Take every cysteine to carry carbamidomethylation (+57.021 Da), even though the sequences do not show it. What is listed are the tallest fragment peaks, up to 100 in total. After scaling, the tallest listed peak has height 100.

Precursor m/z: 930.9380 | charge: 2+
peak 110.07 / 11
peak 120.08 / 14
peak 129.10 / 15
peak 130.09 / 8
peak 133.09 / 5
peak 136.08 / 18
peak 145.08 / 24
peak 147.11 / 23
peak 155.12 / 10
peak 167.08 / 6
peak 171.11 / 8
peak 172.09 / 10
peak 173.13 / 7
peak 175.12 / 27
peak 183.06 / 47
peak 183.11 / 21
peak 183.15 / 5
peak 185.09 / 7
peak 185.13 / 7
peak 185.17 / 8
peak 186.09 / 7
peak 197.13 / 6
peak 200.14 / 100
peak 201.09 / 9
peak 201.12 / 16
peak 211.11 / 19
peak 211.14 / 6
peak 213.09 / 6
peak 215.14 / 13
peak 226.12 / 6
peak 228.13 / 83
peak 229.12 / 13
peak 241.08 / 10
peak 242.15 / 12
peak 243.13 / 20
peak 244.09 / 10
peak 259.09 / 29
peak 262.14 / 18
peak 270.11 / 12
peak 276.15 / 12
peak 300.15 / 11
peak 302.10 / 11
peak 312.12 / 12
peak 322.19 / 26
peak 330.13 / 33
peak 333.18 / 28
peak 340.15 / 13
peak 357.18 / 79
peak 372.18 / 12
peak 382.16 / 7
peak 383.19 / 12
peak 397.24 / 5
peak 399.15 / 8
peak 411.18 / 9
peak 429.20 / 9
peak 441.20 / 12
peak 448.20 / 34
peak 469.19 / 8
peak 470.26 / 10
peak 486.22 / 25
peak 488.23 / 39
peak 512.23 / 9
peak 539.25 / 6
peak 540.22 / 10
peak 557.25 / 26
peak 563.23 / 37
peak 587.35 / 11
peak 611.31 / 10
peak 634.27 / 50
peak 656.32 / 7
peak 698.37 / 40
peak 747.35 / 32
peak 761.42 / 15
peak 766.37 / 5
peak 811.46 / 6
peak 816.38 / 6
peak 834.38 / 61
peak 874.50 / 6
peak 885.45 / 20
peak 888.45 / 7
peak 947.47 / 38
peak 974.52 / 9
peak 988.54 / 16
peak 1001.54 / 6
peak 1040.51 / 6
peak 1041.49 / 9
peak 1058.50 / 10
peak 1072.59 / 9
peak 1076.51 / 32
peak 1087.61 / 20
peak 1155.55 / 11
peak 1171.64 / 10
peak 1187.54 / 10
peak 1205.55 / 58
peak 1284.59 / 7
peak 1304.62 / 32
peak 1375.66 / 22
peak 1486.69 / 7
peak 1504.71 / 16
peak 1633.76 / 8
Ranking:
1. NLEEAVEELSLADDADK (0.99)
Modified residues: none
Precursor mass error: -1.2 ppm
Intensity explained: 64%
Bonds covered: 15 of 16
Source protein: Prefoldin subunit 4 (LOC126910662, A0A2H1VXB2)
Precursor neutral mass: 1859.861 Da
Residues the ladder does not order: N1-L2
Peak identities:
- a2, 200.14
- b2, 228.13
- b3, 357.18
- y8, 834.38
- y11, 1205.55
- y6, 634.27
- y9, 947.47
- y5, 563.23
- y4, 448.20
- int. EEA, 330.13
- y12, 1304.62
- y10, 1076.51
- y7, 747.35
- int. EE, 259.09
- y3, 333.18
- b5, 557.25
- b4, 486.22
- y1, 147.11
- y13, 1375.66
- int. LS-H2O, 183.11
- int. LE, 243.13
- b2-NH3, 211.11
- y2, 262.14
- int. LS, 201.12
- y14, 1504.71
- y1-H2O, 129.10
- int. LE-CO, 215.14
- int. VE, 229.12
- b3-NH3, 340.15
- int. EEA-H2O, 312.12
- int. LEE, 372.18
- int. EAV, 300.15
- int. ADD, 302.10
- int. EE-H2O, 241.08
- y10-H2O, 1058.50
- y11-H2O, 1187.54
- int. EEAV, 429.20
- int. EA, 201.09
- y1-NH3, 130.09
- int. AV, 171.11
- b4-NH3, 469.19
- int. LS-CO, 173.13
- b6, 656.32
- int. LA, 185.13
- y14-H2O, 1486.69
- y8-H2O, 816.38
- b5-H2O, 539.25

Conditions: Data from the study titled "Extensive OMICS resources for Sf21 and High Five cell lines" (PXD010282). Organisms in this study: Spodoptera frugiperda and Trichoplusia ni. Sample details: strain: Sf21; material: cells; extract: tryptic peptides, high pH reversed-phase prefractionated; method: MaxQuant Andromeda peak list, HCD FTMS. Proteins were proteolysed with trypsin. Fragments with a clear isotope pattern were recalculated as singly charged ions.